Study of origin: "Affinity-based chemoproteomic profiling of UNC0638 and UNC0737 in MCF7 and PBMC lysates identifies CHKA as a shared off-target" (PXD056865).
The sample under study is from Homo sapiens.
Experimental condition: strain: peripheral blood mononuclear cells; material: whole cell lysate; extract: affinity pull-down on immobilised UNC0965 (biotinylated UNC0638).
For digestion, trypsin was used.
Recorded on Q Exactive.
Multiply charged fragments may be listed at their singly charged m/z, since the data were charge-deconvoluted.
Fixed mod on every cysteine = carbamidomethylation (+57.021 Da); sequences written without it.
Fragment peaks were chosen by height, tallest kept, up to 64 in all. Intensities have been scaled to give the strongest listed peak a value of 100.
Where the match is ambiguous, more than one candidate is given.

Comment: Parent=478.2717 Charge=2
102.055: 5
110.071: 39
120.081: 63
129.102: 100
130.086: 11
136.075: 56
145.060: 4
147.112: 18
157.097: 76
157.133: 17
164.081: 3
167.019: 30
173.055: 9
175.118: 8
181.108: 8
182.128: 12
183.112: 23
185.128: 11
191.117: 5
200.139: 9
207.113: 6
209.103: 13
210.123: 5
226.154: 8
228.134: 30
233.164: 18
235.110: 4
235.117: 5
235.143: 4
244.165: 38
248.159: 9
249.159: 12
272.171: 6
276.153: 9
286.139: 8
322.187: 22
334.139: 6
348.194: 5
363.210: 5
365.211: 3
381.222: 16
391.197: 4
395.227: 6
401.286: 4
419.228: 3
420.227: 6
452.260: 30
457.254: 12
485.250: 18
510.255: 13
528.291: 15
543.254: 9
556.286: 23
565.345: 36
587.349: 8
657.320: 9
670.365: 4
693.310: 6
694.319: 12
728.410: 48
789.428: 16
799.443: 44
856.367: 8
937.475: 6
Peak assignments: 147.112 = y1 +K, 244.165 = y2 +P, 381.222 = y3 +H, 452.260 = y4 +A, 565.345 = y5 +I, 728.410 = y6 +Y, 799.443 = y7 +A, 157.097 = b1 +(carb)-L, 228.134 = b2 +A, 391.197 = b3 +Y, 130.086 = y1-NH3, 226.154 = y2-H2O, 363.210 = y3-H2O, 210.123 = b2-H2O, 129.102 = a1, 200.139 = a2, 157.133 = internal-IA-CO, 181.108 = internal-AH-CO, 185.128 = internal-IA, 209.103 = internal-AH, 235.117 = internal-HP, 322.187 = internal-IAH, 348.194 = internal-AYI, 419.228 = internal-AYIA, 485.250 = internal-YIAH, 110.071 = imm(H), 136.075 = imm(Y)
Candidate peptides:
  (carb)-LAYIAHPK [90%]
Mods: carbamylation on the N-terminus
Formula: C45H70N12O11
Calculated monoisotopic mass: 954.5287 Da
Mass error: +0.2 ppm
Bond coverage: 7 of 7
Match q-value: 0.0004
From protein: Large ribosomal subunit protein eL29 (RPL29, P47914)
Residues: 96-103
Protein's organism: Homo sapiens
Neutral mass: 954.529 Da
Order taken from the database: none